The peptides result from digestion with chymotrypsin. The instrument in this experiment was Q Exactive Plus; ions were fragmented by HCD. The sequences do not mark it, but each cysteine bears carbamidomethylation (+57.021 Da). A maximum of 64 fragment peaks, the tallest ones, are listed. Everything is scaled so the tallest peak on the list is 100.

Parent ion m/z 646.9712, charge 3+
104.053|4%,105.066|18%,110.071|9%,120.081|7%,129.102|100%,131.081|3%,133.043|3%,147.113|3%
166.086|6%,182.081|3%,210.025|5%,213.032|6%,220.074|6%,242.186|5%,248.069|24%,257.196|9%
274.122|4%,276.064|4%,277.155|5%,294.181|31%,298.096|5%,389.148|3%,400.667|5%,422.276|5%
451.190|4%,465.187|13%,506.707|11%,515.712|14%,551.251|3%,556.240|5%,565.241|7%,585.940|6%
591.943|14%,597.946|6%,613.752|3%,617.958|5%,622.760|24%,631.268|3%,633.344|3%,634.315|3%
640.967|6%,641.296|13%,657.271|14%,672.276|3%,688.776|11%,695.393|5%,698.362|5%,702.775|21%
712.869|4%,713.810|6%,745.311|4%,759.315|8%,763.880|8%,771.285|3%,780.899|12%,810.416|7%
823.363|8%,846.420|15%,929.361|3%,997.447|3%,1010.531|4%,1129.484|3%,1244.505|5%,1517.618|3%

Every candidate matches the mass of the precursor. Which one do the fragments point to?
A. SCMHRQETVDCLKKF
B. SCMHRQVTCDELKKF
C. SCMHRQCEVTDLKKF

It's A: SCMHRQETVDCLKKF.

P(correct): 0.99
Assigned peaks: y1 166.09, y2 294.18, y3 422.28, y5 695.39, y6 810.42, y8 1010.53, y10++ 634.32, y12++ 780.90, y13++ 846.42, y14+++ 617.96, b2 248.07, b6++ 400.67, b7 929.36, b7++ 465.19, b8++ 515.71, b9 1129.48, b9++ 565.24, b10 1244.51, b10++ 622.76, b11++ 702.78, b12 1517.62, b12++ 759.32, b13++ 823.36, y2-NH3 277.16, b8-H2O++ 506.71, b9-H2O++ 556.24, b10-H2O++ 613.75, a2 220.07, prec-H2O+++ 640.97, prec-NH3+++ 641.30, int LK 242.19, int KK 257.20, int CL 274.12, int DC 276.06, int DCL 389.15, immonium M 104.05, immonium H 110.07, immonium F 120.08, immonium C(cam) 133.04